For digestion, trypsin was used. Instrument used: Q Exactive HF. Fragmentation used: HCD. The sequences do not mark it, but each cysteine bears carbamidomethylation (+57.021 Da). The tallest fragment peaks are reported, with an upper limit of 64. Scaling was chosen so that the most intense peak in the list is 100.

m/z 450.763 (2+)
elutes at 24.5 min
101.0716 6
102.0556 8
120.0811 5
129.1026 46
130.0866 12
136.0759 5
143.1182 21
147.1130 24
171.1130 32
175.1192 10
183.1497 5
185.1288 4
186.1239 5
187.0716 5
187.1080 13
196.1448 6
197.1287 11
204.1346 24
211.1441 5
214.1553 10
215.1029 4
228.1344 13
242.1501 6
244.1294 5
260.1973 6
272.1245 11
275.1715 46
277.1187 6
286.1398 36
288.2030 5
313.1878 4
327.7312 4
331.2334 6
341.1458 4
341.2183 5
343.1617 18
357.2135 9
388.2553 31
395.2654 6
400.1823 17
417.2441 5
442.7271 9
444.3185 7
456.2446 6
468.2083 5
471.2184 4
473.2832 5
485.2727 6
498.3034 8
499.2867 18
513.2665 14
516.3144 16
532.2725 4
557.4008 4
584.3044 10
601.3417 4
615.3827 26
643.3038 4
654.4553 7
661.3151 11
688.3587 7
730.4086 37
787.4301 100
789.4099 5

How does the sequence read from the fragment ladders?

The precursor ion at m/z 450.763 carries charge 2+, so its neutral mass is 899.511 Da.

y-ion ladder, read starting at the C-terminus, from H2O plus a proton (19.018):
y1 147.1130: +128.0952 = K
y2 204.1346: +57.0216 = G
y3 275.1715: +71.0369 = A
y4 388.2553: +113.0838 = L/I
y5 516.3144: +128.0591 = Q
y6 615.3827: +99.0683 = V
y7 730.4086: +115.0259 = D
y8 787.4301: +57.0215 = G
The last y ion falls 113.09 short of MH+, which corresponds to L/I

b ions read from the N-terminal end; the starting point is a proton (1.007):
b2 171.1130: +170.1057 = a mass that would fit A + V, or G + L/I
b3 286.1398: +115.0268 = D
b5 513.2665: +227.1267 = a mass that would fit A + R, or L/I + N, or Q + V

With a calculated mass of 899.508 Da, LGDVQIAGK is the matched peptide. The steps do not tell L from I, so the letters chosen there are not shown by the ladders.

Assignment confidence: very high
Peak assignments: y1+ +K (147.1130) | y2+ +G (204.1346) | y3+ +A (275.1715) | y4+ +I (388.2553) | y5+ +Q (516.3144) | y6+ +V (615.3827) | y7+ +D (730.4086) | y8+ +G (787.4301) | b2+ +LG (171.1130) | b3+ +D (286.1398) | b5+ +VQ (513.2665) | y1-H2O+ (129.1026) | y1-NH3+ (130.0866) | y2-H2O+ (186.1239) | y2-NH3+ (187.1080) | y5-NH3+ (499.2867) | a2+ (143.1182) | a5+ (485.2727) | int IA (185.1288) | int QI-CO (214.1553) | int DV (215.1029) | int VQ (228.1344) | int QI (242.1501) | int GDV (272.1245) | int QIA (313.1878) | int VQI (341.2183) | int DVQ (343.1617) | int GDVQ (400.1823) | int DVQI (456.2446) | immonium Q (101.0716)